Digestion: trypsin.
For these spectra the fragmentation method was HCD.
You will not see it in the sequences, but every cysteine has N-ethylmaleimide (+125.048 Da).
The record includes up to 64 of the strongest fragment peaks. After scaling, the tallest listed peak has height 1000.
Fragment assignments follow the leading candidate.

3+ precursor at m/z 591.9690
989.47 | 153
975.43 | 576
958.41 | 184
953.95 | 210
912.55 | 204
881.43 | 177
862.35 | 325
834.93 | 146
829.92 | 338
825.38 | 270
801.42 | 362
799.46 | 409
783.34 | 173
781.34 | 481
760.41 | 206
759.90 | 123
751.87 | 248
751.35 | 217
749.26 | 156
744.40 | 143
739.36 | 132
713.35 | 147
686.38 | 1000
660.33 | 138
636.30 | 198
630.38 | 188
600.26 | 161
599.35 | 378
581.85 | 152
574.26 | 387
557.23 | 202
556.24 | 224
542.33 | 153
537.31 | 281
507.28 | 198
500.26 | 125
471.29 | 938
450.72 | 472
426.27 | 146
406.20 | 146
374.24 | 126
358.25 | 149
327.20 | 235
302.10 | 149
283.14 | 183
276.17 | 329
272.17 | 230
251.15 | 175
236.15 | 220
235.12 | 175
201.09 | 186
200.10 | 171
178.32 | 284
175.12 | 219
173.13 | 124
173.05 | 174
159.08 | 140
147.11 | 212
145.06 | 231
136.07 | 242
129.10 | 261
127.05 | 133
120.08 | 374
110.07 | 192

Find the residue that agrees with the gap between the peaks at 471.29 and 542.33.
The gap equals 71.04 and corresponds to alanine (A), which has a residue mass of 71.04.

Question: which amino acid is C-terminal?
The residue is lysine (K).

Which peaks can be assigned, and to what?
m/z 147.11: y1
m/z 374.24: y4
m/z 471.29: y5
m/z 236.15: y5²⁺
m/z 542.33: y6
m/z 599.35: y7
m/z 686.38: y8
m/z 799.46: y9
m/z 912.55: y10
m/z 581.85: y12²⁺
m/z 630.38: y13²⁺
m/z 744.40: y14²⁺
m/z 801.42: y15²⁺
m/z 173.05: b2
m/z 749.26: b6
m/z 862.35: b7
m/z 975.43: b8
m/z 129.10: y1-H2O
m/z 958.41: b8-NH3
m/z 145.06: a2
m/z 235.12: internal-PH
m/z 251.15: internal-HI
m/z 283.14: internal-GAPG
m/z 110.07: immonium H

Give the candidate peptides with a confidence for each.
DGNCPHIIISGAPGIGK
Confidence in the match: 99%

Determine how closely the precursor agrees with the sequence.
Theoretical m/z = 591.9699, thus error = -1.6 ppm.

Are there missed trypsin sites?
No missed cleavages.

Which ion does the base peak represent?
m/z 686.38 corresponds to y8, i.e. the last 8 residues (SGAPGIGK), charge 1+.